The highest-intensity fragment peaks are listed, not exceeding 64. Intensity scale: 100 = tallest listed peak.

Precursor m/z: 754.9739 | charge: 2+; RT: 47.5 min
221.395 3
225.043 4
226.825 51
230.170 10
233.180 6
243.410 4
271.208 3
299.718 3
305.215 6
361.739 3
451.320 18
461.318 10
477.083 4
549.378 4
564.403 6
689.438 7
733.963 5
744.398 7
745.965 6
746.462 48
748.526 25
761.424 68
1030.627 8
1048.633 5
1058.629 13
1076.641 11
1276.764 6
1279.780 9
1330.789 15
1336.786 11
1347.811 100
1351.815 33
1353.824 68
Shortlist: {"[TMTpro]-RANDIALK[TMTpro]": "95%"}
Chemical formula: C54[13C]14H119N15[15N]4O18
Calculated monoisotopic mass: 1507.9332 Da
Precursor neutral mass: 1507.933 Da
Residues the ladder does not order: A2-D4, I5-A6
Peaks accounted for:
305.215 → tag ion
451.320 → y1+
461.318 → b1+
564.403 → y2+
744.398 → b4-NH3+
745.965 → prec-H2O++
746.462 → prec-NH3++
748.526 → y4+
761.424 → b4+
1030.627 → y7-H2O+
1048.633 → y7+
1058.629 → b7+

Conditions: Proteins were subjected to digestion with trypsin. Instrument of acquisition: Orbitrap Fusion Lumos.